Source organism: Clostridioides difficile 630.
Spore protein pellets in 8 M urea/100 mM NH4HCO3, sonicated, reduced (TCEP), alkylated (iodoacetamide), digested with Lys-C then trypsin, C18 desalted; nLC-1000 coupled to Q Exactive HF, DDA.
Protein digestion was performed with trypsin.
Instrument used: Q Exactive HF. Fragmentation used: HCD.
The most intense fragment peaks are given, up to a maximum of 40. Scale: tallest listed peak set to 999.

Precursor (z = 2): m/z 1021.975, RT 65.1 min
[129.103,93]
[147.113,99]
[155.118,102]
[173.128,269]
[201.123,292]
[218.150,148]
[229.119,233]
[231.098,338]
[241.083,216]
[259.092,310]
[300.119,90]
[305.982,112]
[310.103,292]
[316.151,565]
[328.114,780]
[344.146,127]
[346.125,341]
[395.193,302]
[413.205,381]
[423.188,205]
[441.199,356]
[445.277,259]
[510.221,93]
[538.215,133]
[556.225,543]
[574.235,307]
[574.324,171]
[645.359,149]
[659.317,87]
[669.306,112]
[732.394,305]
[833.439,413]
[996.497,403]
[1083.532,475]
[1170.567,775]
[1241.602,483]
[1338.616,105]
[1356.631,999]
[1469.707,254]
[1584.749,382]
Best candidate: EESIDIDASSYTSAENLAK
Probability: 0.99
Competing matches: n/a
Elemental formula: C85H135N21O37
Matched intensity: 85%
Bonds covered: 16 of 18
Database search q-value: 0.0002
Order taken from the database: N16-L17
Fragment matches:
129.103 y(1)-H2O
147.113 y(1)
201.123 y(2)-NH3
218.150 y(2)
229.119 ID internal
231.098 a(2)
241.083 b(2)-H2O
259.092 b(2)
316.151 SID internal
328.114 b(3)-H2O
344.146 DID internal
346.125 b(3)
423.188 YTSA internal
441.199 b(4)-H2O
445.277 y(4)
556.225 b(5)-H2O
574.235 b(5)
574.324 y(5)
645.359 y(6)
669.306 b(6)-H2O
732.394 y(7)
833.439 y(8)
996.497 y(9)
1083.532 y(10)
1170.567 y(11)
1241.602 y(12)
1338.616 y(13)-H2O
1356.631 y(13)
1469.707 y(14)
1584.749 y(15)